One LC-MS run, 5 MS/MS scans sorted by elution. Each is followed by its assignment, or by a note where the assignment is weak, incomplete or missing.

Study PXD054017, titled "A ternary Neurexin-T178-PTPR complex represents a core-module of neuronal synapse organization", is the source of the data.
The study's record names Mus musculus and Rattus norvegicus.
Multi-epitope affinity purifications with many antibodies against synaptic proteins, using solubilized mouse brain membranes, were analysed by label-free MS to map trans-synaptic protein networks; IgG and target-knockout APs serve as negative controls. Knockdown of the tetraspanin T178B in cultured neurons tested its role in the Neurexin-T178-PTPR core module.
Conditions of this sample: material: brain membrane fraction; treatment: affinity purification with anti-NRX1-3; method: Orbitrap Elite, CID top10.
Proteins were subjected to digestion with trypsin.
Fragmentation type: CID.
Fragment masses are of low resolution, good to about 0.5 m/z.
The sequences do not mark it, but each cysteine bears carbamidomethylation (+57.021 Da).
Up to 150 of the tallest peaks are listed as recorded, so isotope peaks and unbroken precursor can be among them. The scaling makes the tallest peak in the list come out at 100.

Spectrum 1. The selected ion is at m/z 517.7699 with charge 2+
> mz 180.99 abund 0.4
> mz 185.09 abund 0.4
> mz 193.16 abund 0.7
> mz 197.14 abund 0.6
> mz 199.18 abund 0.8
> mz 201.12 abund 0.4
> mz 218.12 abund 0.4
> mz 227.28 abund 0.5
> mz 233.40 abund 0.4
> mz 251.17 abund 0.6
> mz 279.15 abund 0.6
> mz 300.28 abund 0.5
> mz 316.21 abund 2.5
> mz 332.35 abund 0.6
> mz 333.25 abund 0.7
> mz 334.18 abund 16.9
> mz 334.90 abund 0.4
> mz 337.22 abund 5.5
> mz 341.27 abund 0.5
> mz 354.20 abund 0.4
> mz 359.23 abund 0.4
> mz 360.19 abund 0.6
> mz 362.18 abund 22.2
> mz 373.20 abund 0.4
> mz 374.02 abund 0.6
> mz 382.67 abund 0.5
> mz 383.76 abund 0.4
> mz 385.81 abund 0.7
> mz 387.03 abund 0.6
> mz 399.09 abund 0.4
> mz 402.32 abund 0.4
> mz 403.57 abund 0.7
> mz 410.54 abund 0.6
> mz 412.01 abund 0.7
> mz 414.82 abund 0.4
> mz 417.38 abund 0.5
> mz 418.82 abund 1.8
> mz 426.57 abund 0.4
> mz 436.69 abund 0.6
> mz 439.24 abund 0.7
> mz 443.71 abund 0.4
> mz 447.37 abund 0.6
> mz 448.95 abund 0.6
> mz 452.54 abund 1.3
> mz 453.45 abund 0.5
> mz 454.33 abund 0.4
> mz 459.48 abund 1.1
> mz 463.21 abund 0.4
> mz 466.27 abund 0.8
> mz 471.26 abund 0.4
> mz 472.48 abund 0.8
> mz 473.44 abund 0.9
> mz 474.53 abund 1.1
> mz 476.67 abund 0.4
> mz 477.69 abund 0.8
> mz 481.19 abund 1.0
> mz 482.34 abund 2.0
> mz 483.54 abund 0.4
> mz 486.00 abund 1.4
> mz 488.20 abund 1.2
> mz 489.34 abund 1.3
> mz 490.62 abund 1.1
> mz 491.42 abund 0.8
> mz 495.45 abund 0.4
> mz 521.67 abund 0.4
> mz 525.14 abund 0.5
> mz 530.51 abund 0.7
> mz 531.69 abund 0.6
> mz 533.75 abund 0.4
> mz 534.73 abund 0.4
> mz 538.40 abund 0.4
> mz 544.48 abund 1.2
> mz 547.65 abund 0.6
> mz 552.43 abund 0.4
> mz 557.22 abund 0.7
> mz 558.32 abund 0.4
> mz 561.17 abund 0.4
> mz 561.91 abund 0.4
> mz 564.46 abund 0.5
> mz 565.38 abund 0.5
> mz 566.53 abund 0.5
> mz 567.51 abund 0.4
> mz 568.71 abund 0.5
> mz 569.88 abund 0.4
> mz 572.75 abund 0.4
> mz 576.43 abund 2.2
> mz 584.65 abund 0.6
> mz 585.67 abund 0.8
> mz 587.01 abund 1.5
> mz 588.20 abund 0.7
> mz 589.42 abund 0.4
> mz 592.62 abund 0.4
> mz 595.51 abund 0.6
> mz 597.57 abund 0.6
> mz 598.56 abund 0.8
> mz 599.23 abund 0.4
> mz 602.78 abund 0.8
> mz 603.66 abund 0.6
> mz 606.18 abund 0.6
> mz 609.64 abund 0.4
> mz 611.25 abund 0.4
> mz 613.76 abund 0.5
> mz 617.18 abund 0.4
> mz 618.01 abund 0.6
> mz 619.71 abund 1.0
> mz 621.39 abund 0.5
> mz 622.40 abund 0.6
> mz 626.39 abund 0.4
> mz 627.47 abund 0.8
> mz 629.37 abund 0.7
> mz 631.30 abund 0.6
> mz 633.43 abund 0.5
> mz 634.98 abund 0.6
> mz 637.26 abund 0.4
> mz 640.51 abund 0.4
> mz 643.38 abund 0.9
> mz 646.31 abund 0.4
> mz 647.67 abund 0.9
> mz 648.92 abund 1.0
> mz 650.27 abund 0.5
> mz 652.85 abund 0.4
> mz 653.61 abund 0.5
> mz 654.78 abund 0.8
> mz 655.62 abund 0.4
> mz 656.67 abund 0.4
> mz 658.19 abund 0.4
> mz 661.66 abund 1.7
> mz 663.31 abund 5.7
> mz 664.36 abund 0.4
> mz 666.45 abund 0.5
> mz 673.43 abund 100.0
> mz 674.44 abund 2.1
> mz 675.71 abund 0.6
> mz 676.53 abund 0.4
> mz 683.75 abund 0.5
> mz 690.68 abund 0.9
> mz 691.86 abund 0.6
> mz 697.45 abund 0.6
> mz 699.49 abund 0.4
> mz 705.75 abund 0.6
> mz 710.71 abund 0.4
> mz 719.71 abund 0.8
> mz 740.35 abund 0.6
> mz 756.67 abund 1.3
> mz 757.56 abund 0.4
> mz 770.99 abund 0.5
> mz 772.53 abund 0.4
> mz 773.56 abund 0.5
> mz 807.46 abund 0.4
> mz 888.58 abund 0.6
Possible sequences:
* [Formyl]-IGYPAPNFK (tentative, 40%)
Observed mass: 1033.525 Da
Marked peaks: {"334.18": "a3", "337.22": "y6 2+", "362.18": "b3", "576.43": "y5", "673.43": "y6", "674.44": "y6 13C"}

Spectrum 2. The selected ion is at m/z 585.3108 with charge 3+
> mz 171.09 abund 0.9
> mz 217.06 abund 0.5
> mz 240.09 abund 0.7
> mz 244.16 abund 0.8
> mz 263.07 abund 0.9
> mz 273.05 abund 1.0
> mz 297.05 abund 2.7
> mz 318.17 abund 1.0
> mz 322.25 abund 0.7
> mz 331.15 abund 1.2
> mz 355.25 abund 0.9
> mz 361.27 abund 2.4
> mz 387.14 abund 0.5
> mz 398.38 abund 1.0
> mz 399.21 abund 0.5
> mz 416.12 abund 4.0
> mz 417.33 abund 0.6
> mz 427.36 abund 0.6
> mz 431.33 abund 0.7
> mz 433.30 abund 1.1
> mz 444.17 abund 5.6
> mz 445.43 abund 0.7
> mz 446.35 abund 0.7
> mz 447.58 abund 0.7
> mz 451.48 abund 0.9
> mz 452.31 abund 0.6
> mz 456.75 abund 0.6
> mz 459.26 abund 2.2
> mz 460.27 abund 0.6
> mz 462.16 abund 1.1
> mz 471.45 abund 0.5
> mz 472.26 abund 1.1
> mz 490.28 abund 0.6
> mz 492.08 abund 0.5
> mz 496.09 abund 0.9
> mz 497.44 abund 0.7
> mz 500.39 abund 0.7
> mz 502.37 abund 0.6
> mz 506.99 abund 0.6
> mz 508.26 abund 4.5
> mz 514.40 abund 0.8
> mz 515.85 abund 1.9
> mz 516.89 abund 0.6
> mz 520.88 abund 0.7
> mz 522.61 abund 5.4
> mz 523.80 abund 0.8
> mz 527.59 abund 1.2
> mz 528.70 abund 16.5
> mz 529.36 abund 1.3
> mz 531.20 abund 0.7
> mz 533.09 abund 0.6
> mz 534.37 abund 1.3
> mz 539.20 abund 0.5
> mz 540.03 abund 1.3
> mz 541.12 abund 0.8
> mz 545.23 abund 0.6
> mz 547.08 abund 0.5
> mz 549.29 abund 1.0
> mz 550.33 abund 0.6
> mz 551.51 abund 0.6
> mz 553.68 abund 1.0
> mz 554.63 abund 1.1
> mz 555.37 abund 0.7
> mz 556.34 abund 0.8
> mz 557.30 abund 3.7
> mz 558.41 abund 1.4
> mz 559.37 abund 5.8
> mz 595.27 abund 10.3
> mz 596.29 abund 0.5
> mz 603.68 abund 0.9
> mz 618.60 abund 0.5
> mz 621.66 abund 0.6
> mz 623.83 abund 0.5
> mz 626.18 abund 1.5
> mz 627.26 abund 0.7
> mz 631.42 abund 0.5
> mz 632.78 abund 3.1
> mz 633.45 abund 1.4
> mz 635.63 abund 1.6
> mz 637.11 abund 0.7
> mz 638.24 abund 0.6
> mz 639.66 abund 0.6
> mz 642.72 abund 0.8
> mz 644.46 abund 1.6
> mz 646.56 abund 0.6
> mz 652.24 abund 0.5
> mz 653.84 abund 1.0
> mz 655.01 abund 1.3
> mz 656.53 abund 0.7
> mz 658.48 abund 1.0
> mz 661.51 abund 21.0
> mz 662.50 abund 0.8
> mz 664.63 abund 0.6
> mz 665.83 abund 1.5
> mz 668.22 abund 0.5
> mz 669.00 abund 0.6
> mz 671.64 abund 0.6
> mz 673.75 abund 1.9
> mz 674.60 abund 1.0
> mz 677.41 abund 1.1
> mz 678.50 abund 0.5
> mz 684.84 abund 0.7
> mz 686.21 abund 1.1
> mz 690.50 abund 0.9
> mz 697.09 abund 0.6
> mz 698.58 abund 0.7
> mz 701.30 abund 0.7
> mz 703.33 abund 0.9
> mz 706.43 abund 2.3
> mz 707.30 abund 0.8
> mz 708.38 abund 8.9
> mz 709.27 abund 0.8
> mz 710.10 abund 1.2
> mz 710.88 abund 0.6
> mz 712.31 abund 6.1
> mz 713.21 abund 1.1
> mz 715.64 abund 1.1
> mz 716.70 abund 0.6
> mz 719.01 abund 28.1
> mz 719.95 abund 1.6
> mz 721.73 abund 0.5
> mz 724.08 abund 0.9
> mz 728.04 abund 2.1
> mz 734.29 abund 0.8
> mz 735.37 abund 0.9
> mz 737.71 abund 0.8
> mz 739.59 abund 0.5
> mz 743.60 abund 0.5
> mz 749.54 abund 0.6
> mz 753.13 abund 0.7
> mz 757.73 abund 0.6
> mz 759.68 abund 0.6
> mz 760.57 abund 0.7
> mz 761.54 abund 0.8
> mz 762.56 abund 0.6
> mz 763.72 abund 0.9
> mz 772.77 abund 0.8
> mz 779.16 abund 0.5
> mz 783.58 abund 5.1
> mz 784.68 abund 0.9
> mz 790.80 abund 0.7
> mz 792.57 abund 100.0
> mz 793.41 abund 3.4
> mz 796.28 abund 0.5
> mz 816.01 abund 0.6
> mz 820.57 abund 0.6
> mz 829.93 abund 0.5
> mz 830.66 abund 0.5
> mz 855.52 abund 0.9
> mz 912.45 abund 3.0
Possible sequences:
* GIFN[Deamidated]GFSITLKEDGVR (confident, 98%)
PTMs: deamidation on N4
Formula: C79H124N20O25
Explained intensity: 57%
Cleavages seen: 7 of 15
Observed mass: 1752.911 Da
Residues the ladder does not order: G1-I2, S7-I8, T9-D13, G14-R16
Marked peaks: {"416.12": "b4-NH3", "459.26": "y8 2+", "528.70": "y14 3+", "557.30": "y5-H2O", "558.41": "y5-H2O 13C", "559.37": "y10 2+", "632.78": "y11 2+", "661.51": "y12 2+", "706.43": "b7-H2O", "707.30": "b7-H2O 13C", "712.31": "b13 2+", "719.01": "y13 2+", "783.58": "y14-H2O 2+", "792.57": "y14 2+"}

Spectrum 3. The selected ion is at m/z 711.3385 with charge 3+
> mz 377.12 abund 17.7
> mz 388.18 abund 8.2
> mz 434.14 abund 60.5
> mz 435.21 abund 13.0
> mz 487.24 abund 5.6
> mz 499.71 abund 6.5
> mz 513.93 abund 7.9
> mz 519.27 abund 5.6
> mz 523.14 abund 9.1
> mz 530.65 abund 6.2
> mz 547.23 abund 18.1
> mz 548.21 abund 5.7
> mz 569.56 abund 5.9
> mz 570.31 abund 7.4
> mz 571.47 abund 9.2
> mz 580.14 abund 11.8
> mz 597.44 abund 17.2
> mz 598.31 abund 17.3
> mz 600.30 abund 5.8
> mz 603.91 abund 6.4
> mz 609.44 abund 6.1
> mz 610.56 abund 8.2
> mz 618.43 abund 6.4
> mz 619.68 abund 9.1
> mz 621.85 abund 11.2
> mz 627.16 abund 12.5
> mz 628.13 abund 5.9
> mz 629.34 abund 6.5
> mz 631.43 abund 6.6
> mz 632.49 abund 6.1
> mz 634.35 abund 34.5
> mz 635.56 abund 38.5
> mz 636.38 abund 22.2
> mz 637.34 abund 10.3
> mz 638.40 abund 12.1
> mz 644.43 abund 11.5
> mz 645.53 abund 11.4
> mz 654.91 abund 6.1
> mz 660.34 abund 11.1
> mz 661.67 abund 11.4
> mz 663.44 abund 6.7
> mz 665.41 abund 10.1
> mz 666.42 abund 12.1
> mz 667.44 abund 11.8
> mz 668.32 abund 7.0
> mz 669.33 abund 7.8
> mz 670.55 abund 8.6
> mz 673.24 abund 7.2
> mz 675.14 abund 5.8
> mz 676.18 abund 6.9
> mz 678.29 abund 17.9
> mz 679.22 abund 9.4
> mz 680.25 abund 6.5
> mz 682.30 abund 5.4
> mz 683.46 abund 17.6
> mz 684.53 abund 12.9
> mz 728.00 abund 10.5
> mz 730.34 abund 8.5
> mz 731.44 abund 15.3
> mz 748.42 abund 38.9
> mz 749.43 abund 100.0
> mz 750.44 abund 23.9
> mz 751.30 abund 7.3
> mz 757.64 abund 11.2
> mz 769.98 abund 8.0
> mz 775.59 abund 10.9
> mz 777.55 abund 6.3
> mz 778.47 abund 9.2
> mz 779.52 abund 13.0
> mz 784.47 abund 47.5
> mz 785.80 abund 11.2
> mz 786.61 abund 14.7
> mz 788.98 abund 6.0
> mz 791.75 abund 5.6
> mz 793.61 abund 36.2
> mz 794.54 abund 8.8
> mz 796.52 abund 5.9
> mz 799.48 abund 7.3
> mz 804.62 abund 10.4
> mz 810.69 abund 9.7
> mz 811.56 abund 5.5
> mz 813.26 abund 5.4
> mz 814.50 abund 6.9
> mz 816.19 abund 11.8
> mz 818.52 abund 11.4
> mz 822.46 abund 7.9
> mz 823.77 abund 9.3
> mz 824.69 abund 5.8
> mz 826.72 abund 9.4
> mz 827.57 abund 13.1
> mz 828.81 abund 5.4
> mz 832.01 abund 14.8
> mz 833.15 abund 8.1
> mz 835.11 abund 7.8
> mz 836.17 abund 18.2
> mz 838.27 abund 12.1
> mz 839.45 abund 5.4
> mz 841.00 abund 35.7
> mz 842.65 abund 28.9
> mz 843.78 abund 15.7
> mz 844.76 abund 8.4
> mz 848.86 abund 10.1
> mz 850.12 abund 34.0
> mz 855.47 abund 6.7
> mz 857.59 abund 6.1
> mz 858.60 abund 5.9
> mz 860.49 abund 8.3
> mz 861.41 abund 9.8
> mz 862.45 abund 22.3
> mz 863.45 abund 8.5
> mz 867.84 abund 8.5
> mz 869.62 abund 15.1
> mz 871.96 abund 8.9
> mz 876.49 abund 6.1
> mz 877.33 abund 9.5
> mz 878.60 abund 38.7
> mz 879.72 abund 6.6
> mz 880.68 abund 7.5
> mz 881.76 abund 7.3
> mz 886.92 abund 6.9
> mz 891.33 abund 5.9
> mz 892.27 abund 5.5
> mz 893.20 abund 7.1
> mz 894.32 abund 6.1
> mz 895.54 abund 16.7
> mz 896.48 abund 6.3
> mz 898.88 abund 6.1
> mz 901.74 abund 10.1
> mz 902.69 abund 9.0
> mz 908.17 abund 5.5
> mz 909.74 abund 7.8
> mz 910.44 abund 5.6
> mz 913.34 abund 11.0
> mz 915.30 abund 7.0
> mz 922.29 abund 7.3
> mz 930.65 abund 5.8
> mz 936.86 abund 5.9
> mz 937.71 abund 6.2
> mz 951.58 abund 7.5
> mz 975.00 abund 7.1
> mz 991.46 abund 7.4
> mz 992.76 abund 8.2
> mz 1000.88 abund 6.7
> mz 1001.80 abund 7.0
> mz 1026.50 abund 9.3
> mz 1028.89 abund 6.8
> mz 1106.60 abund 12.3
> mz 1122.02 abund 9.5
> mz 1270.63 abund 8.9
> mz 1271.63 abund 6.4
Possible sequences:
* EHAPSIIFMDEIDSIGSS[Formyl]R (tentative, 50%)
* EHAPSIIFMDEIDSIGS[Formyl]SR (tentative, 40%)
Positional isomers that this scan does not fully resolve.
Observed mass: 2130.994 Da
Marked peaks, assuming the first: {"377.12": "y3", "434.14": "y4", "547.23": "y5", "548.21": "y5 13C", "571.47": "b10 2+", "634.35": "y6", "635.56": "b6 or b11 2+", "748.42": "b7", "749.43": "y7 or y13 2+", "784.47": "b14-H2O 2+", "793.61": "b14 2+", "850.12": "b15 2+", "862.45": "y8", "863.45": "y8 13C", "878.60": "b16 2+", "895.54": "b8", "896.48": "b8 13C", "991.46": "y9", "1026.50": "b9", "1106.60": "y10", "1270.63": "b11", "1271.63": "b11 13C"}

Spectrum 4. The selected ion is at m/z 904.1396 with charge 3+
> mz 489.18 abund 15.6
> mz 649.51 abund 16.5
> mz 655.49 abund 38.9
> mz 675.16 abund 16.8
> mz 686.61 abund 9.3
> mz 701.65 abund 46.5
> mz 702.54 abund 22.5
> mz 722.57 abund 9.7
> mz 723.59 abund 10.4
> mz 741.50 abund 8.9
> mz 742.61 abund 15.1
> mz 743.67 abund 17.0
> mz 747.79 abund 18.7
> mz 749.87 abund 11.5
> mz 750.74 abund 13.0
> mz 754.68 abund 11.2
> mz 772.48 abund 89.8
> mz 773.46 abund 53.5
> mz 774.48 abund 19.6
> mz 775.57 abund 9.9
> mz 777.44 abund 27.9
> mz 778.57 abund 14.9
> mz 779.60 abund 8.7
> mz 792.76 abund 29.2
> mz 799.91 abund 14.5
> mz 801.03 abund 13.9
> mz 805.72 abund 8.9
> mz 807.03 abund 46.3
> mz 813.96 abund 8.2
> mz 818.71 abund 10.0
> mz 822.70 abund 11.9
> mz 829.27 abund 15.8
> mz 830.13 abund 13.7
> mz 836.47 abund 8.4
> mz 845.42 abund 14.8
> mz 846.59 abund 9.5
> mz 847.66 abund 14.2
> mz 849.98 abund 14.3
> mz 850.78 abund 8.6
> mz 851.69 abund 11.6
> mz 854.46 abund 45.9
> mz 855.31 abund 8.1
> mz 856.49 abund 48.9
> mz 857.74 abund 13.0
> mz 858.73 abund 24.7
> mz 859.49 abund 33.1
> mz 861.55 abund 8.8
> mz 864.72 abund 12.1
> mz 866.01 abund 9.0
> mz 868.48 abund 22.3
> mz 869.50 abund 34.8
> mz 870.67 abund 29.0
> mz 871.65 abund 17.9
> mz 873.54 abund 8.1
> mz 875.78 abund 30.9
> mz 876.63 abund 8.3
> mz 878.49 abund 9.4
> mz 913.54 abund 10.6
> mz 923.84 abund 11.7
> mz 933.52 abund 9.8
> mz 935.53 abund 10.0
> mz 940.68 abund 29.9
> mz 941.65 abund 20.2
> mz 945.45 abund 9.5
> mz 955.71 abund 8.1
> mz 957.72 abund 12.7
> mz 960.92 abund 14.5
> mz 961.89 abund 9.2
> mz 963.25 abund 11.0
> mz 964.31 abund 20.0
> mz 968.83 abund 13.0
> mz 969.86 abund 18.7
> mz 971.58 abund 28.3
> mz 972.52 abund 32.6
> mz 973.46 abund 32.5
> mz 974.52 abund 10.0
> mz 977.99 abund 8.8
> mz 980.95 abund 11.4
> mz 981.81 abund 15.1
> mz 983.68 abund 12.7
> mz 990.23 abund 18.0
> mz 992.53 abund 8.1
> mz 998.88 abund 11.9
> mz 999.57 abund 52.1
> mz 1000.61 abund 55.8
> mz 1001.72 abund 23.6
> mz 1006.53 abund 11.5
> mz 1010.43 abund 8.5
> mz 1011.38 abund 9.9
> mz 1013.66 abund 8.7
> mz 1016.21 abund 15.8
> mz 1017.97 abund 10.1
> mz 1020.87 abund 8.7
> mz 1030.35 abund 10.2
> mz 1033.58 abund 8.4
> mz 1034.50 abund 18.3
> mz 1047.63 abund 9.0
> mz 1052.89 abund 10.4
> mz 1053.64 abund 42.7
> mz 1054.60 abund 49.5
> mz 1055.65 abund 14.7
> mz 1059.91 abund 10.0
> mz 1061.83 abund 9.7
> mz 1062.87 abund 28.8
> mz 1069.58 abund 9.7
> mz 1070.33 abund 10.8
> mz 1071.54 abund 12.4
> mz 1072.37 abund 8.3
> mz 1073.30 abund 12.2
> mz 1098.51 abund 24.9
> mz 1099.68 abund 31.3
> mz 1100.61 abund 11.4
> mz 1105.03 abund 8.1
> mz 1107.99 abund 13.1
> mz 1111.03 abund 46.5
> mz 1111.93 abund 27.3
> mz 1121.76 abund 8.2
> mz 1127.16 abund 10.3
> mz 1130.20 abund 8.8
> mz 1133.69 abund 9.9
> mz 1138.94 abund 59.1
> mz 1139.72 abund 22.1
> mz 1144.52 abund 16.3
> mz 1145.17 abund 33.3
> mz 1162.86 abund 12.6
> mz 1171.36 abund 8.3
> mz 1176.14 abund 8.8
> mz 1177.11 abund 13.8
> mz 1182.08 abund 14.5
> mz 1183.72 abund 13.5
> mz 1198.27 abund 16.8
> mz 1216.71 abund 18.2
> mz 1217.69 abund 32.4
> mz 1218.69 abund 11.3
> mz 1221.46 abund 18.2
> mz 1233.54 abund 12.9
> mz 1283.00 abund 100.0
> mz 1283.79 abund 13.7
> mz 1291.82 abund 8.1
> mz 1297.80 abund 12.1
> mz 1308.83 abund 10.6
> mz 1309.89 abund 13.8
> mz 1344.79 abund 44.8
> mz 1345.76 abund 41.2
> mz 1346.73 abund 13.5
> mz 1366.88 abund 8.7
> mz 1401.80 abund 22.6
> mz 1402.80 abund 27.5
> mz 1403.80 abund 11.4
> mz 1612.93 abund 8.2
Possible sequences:
* FPQYLQYLYQ[Deamidated]GPIVLNPWDQVK (doubtful, 30%)
* FPQYLQYLYQGPIVLN[Deamidated]PWDQVK (doubtful, 30%)
Positional isomers that this scan does not fully resolve.
Observed mass: 2709.397 Da
Marked peaks, assuming the first: {"649.51": "b5", "772.48": "y6", "773.46": "y6 13C", "777.44": "b6", "778.57": "b6 13C", "807.03": "b13 2+", "856.49": "b14 2+", "868.48": "y7-H2O", "869.50": "y7-NH3", "999.57": "y8", "1053.64": "b8", "1216.71": "b9", "1283.00": "b21 2+", "1308.83": "y11", "1402.80": "b11", "1403.80": "b11 13C", "1612.93": "b13"}

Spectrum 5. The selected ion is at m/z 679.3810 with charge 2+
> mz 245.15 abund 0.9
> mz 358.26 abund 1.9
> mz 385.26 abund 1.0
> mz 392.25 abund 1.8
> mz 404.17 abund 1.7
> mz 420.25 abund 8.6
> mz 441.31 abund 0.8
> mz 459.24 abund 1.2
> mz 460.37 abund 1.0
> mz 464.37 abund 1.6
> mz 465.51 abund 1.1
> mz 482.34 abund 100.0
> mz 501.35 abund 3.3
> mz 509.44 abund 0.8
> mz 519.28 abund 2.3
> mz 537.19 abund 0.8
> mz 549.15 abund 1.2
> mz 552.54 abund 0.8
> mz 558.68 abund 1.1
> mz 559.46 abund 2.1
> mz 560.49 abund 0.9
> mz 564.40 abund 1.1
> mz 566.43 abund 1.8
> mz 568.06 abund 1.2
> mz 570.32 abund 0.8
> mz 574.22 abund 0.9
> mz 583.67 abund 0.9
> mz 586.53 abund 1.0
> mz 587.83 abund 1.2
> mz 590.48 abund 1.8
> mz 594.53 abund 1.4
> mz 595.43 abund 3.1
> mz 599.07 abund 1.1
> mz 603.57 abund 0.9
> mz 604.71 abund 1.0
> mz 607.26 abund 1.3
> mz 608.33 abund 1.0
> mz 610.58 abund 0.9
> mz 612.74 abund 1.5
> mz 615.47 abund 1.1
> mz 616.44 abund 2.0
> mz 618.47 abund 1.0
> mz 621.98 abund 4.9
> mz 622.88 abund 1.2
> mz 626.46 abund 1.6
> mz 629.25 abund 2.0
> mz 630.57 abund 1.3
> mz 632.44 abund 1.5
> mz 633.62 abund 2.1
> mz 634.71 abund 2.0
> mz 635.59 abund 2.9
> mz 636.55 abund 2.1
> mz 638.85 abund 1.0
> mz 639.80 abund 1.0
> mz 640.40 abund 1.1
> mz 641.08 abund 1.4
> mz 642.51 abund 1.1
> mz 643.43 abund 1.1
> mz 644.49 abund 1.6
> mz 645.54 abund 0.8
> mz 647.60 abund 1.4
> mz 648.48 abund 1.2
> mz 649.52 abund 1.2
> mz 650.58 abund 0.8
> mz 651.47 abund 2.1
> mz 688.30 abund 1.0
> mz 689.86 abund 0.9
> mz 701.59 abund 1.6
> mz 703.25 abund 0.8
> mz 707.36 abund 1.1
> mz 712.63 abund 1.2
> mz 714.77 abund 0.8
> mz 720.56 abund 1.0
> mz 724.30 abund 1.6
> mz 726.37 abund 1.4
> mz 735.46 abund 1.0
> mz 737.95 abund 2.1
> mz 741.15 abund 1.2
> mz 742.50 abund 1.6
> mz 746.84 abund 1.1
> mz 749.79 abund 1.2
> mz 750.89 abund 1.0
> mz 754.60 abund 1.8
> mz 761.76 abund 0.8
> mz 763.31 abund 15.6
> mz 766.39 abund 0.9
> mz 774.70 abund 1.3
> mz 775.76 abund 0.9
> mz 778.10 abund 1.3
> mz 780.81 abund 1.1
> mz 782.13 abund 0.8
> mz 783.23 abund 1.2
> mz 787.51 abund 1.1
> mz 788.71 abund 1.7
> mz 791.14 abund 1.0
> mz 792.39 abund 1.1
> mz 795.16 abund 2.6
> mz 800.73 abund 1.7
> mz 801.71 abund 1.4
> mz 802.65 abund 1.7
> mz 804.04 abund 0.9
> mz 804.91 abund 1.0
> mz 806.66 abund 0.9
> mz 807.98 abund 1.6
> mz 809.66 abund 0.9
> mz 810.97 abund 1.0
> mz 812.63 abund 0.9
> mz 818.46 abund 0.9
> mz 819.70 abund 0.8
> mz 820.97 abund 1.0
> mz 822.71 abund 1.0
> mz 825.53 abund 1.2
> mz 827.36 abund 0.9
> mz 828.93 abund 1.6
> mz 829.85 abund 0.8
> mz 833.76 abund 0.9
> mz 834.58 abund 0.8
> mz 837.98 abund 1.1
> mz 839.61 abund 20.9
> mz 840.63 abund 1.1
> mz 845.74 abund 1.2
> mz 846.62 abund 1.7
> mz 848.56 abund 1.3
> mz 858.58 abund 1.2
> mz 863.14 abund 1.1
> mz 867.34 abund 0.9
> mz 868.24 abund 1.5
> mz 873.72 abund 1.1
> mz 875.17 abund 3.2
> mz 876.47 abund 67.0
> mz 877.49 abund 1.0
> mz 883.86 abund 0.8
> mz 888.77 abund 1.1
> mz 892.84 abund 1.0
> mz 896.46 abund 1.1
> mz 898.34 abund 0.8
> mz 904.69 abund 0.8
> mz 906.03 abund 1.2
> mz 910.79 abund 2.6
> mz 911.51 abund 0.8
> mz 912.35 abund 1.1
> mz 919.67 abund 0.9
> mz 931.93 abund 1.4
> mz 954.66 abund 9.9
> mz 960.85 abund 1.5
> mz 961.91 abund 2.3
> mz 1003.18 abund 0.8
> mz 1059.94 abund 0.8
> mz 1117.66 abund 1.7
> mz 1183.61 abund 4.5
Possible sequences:
* [Formyl]-VLYDPFLPPLR (fairly confident, 90%)
PTMs: formylation on the N-terminus
Formula: C67H100N14O16
Explained intensity: 58%
Cleavages seen: 7 of 10
Observed mass: 1356.747 Da
Residues the ladder does not order: V1-L2, P8-L10
Marked peaks: {"420.25": "y7 2+", "482.34": "y4", "501.35": "b4-H2O", "519.28": "b4", "559.46": "y9 2+", "595.43": "y5", "616.44": "b5", "763.31": "b6", "839.61": "y7", "840.63": "y7 13C", "876.47": "b7", "877.49": "b7 13C", "954.66": "y8", "1183.61": "b10"}